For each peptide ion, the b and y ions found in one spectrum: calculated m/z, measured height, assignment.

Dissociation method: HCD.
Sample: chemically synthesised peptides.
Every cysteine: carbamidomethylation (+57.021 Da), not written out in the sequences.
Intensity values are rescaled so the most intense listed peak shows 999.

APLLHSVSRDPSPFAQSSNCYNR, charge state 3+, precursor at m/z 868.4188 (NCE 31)
[
x=169.097 y=519 [b2],
x=175.119 y=160 [y1],
x=282.181 y=440 [b3],
x=395.265 y=180 [b4],
x=452.225 y=80 [y3],
x=532.324 y=80 [b5],
x=538.796 y=110 [b10²⁺],
x=612.256 y=60 [y4],
x=630.838 y=60 [b12²⁺],
x=672.294 y=110 [y11²⁺],
x=726.299 y=60 [y5],
x=752.899 y=100 [b14²⁺],
x=788.418 y=80 [b15²⁺],
x=813.331 y=120 [y6],
x=900.363 y=290 [y7],
x=943.416 y=200 [y16²⁺],
x=992.950 y=110 [y17²⁺],
x=1028.421 y=260 [y8],
x=1036.466 y=949 [y18²⁺],
x=1099.458 y=220 [y9],
x=1104.996 y=999 [y19²⁺],
x=1161.538 y=330 [y20²⁺],
x=1218.080 y=160 [y21²⁺],
x=1246.527 y=100 [y10],
x=1266.606 y=70 [y22²⁺],
x=1343.580 y=160 [y11],
x=1527.665 y=280 [y13]
]

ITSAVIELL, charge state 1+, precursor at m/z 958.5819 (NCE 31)
[
x=132.102 y=30 [y1],
x=215.139 y=270 [b2],
x=245.186 y=190 [y2],
x=302.171 y=80 [b3],
x=373.208 y=549 [b4],
x=472.277 y=999 [b5],
x=487.313 y=50 [y4],
x=585.361 y=220 [b6],
x=714.403 y=360 [b7],
x=827.487 y=70 [b8]
]

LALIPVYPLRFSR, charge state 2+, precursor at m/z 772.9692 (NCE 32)
[
x=175.119 y=130 [y1],
x=185.128 y=420 [b2],
x=298.213 y=999 [b3],
x=388.232 y=10 [y6²⁺],
x=409.219 y=30 [y3],
x=411.297 y=70 [b4],
x=469.764 y=30 [y7²⁺],
x=567.825 y=989 [y9²⁺],
x=624.367 y=210 [y10²⁺],
x=680.909 y=140 [y11²⁺],
x=716.427 y=80 [y12²⁺],
x=775.457 y=100 [y6],
x=938.521 y=50 [y7],
x=1037.589 y=30 [y8],
x=1134.642 y=919 [y9],
x=1136.719 y=20 [b10],
x=1247.726 y=40 [y10],
x=1370.819 y=50 [b12]
]

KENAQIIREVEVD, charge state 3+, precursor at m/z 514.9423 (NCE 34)
[
x=134.045 y=799 [y1],
x=233.113 y=190 [y2],
x=258.145 y=40 [b2],
x=286.145 y=20 [b5²⁺],
x=372.188 y=40 [b3],
x=399.229 y=10 [b7²⁺],
x=443.225 y=40 [b4],
x=477.280 y=70 [b8²⁺],
x=541.801 y=320 [b9²⁺],
x=571.283 y=70 [b5],
x=590.267 y=20 [y5],
x=591.336 y=360 [b10²⁺],
x=655.857 y=999 [b11²⁺],
x=684.367 y=60 [b6],
x=705.391 y=70 [b12²⁺],
x=746.368 y=30 [y6],
x=797.452 y=30 [b7],
x=859.452 y=40 [y7],
x=1082.595 y=20 [b9],
x=1181.664 y=20 [b10],
x=1310.706 y=50 [b11]
]

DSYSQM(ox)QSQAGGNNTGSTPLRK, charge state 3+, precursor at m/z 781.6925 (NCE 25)
[
x=147.113 y=20 [y1],
x=203.066 y=130 [b2],
x=307.703 y=10 [y5²⁺],
x=366.130 y=150 [b3],
x=379.730 y=50 [y7²⁺],
x=430.253 y=40 [y8²⁺],
x=453.162 y=150 [b4],
x=487.275 y=40 [y9²⁺],
x=513.351 y=110 [y4],
x=544.296 y=30 [y10²⁺],
x=572.807 y=60 [y11²⁺],
x=581.220 y=60 [b5],
x=601.318 y=290 [y12²⁺],
x=614.398 y=40 [y5],
x=636.836 y=260 [y13²⁺],
x=700.866 y=140 [y14²⁺],
x=701.430 y=30 [y6],
x=728.256 y=80 [b6],
x=744.382 y=450 [y15²⁺],
x=758.452 y=100 [y7],
x=808.411 y=390 [y16²⁺],
x=856.314 y=40 [b7],
x=859.500 y=30 [y8],
x=881.929 y=699 [y17²⁺],
x=943.346 y=20 [b8],
x=945.958 y=380 [y18²⁺],
x=973.543 y=10 [y9],
x=989.474 y=999 [y19²⁺],
x=1071.006 y=180 [y20²⁺],
x=1071.405 y=10 [b9],
x=1142.442 y=20 [b10],
x=1144.607 y=10 [y11],
x=1201.628 y=30 [y12],
x=1272.666 y=20 [y13]
]

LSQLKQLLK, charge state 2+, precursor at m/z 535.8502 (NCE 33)
[
x=147.113 y=500 [y1],
x=201.123 y=130 [b2],
x=260.197 y=220 [y2],
x=329.182 y=220 [b3],
x=349.713 y=30 [b6²⁺],
x=371.763 y=20 [y6²⁺],
x=373.281 y=90 [y3],
x=406.255 y=20 [b7²⁺],
x=435.792 y=120 [y7²⁺],
x=442.266 y=100 [b4],
x=479.308 y=999 [y8²⁺],
x=501.340 y=200 [y4],
x=570.361 y=40 [b5],
x=629.434 y=420 [y5],
x=698.420 y=280 [b6],
x=742.519 y=470 [y6],
x=811.504 y=310 [b7],
x=870.577 y=240 [y7],
x=924.588 y=100 [b8],
x=957.609 y=260 [y8]
]

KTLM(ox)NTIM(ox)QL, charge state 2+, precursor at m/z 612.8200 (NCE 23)
[
x=132.102 y=30 [y1],
x=260.160 y=450 [y2],
x=343.234 y=30 [b3],
x=407.196 y=519 [y3],
x=409.726 y=50 [b7²⁺],
x=483.243 y=310 [b8²⁺],
x=490.269 y=70 [b4],
x=520.280 y=40 [y4],
x=547.273 y=260 [b9²⁺],
x=604.312 y=310 [b5],
x=621.328 y=30 [y5],
x=705.360 y=100 [b6],
x=735.371 y=20 [y6],
x=818.444 y=999 [b7],
x=882.406 y=30 [y7],
x=965.479 y=779 [b8],
x=1093.538 y=120 [b9]
]

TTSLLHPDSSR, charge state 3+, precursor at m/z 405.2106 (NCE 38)
[
x=175.119 y=140 [y1],
x=203.103 y=60 [b2],
x=281.135 y=90 [y5²⁺],
x=349.183 y=490 [y3],
x=349.664 y=120 [y6²⁺],
x=464.210 y=190 [y4],
x=506.265 y=20 [y9²⁺],
x=561.263 y=999 [y5],
x=698.322 y=190 [y6],
x=811.406 y=60 [y7]
]

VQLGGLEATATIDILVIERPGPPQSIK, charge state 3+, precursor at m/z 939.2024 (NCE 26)
[
x=147.113 y=100 [y1],
x=228.134 y=885 [b2],
x=341.218 y=214 [b3],
x=398.240 y=57 [b4],
x=455.261 y=71 [b5],
x=568.345 y=100 [b6],
x=768.425 y=43 [b8],
x=823.467 y=128 [y8],
x=831.483 y=100 [y15²⁺],
x=938.549 y=385 [y17²⁺],
x=974.067 y=314 [y18²⁺],
x=979.568 y=43 [y9],
x=1024.591 y=500 [y19²⁺],
x=1060.110 y=771 [y20²⁺],
x=1108.611 y=43 [y10],
x=1124.631 y=771 [y21²⁺],
x=1181.173 y=200 [y22²⁺],
x=1209.684 y=257 [y23²⁺],
x=1221.695 y=114 [y11],
x=1238.194 y=999 [y24²⁺],
x=1294.737 y=985 [y25²⁺],
x=1320.763 y=57 [y12],
x=1433.848 y=57 [y13],
x=1546.932 y=43 [y14],
x=1661.958 y=57 [y15]
]

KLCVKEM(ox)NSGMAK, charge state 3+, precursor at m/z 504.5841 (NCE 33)
[
x=147.113 y=714 [y1],
x=218.150 y=500 [y2],
x=242.186 y=119 [b2],
x=349.190 y=71 [y3],
x=379.715 y=48 [b6²⁺],
x=402.217 y=95 [b3],
x=406.212 y=190 [y4],
x=493.244 y=357 [y5],
x=501.285 y=238 [b4],
x=506.234 y=309 [y9²⁺],
x=510.254 y=24 [b8²⁺],
x=555.768 y=262 [y10²⁺],
x=582.281 y=143 [b10²⁺],
x=607.287 y=309 [y6],
x=629.380 y=48 [b5],
x=635.783 y=999 [y11²⁺],
x=647.801 y=95 [b11²⁺],
x=683.320 y=119 [b12²⁺],
x=692.325 y=904 [y12²⁺],
x=754.322 y=143 [y7],
x=883.365 y=214 [y8],
x=1011.460 y=190 [y9],
x=1110.528 y=71 [y10]
]

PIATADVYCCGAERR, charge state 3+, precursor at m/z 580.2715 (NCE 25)
[
x=166.114 y=20 [y2²⁺],
x=211.144 y=160 [b2],
x=282.181 y=50 [b3],
x=383.229 y=10 [b4],
x=585.761 y=80 [y9²⁺],
x=643.274 y=50 [y10²⁺],
x=678.793 y=80 [y11²⁺],
x=729.317 y=190 [y12²⁺],
x=764.835 y=999 [y13²⁺],
x=821.377 y=170 [y14²⁺]
]

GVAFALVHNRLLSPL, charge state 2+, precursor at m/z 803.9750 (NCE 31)
[
x=132.102 y=10 [y1],
x=157.097 y=180 [b2],
x=228.134 y=430 [b3],
x=229.155 y=999 [y2],
x=316.187 y=360 [y3],
x=375.203 y=110 [b4],
x=446.240 y=230 [b5],
x=455.251 y=20 [b9²⁺],
x=475.283 y=70 [y8²⁺],
x=524.817 y=40 [y9²⁺],
x=533.301 y=300 [b10²⁺],
x=559.324 y=270 [b6],
x=581.359 y=80 [y10²⁺],
x=589.843 y=330 [b11²⁺],
x=616.877 y=110 [y11²⁺],
x=646.385 y=390 [b12²⁺],
x=658.392 y=90 [b7],
x=689.901 y=569 [b13²⁺],
x=690.411 y=480 [y12²⁺],
x=698.456 y=90 [y6],
x=725.930 y=140 [y13²⁺],
x=738.428 y=40 [b14²⁺],
x=795.451 y=240 [b8],
x=812.499 y=310 [y7],
x=909.494 y=30 [b9],
x=949.558 y=779 [y8],
x=1048.626 y=450 [y9],
x=1065.595 y=30 [b10],
x=1161.710 y=310 [y10],
x=1178.679 y=40 [b11],
x=1232.747 y=250 [y11],
x=1291.763 y=160 [b12],
x=1378.795 y=90 [b13],
x=1379.816 y=110 [y12],
x=1450.853 y=30 [y13]
]

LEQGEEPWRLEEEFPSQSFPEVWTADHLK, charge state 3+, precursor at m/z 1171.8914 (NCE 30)
[
x=147.113 y=10 [y1],
x=243.134 y=130 [b2],
x=260.197 y=50 [y2],
x=371.193 y=80 [b3],
x=397.256 y=220 [y3],
x=428.214 y=20 [b4],
x=512.283 y=100 [y4],
x=557.257 y=40 [b5],
x=583.320 y=110 [y5],
x=598.309 y=180 [y10²⁺],
x=619.812 y=10 [b10²⁺],
x=671.843 y=60 [y11²⁺],
x=684.367 y=220 [y6],
x=686.299 y=50 [b6],
x=748.854 y=60 [b12²⁺],
x=813.376 y=120 [b13²⁺],
x=822.904 y=20 [y14²⁺],
x=870.447 y=320 [y7],
x=871.431 y=250 [y15²⁺],
x=886.910 y=40 [b14²⁺],
x=944.965 y=60 [y16²⁺],
x=969.515 y=130 [y8],
x=978.952 y=20 [b16²⁺],
x=1098.558 y=80 [y9],
x=1125.532 y=70 [b9],
x=1195.611 y=999 [y10],
x=1342.679 y=140 [y11],
x=1367.659 y=70 [b11],
x=1414.688 y=30 [y23²⁺],
x=1415.653 y=80 [b23²⁺],
x=1429.711 y=140 [y12],
x=1496.702 y=50 [b12],
x=1625.744 y=100 [b13],
x=1627.739 y=50 [b27²⁺],
x=1741.854 y=70 [y15],
x=1772.813 y=120 [b14]
]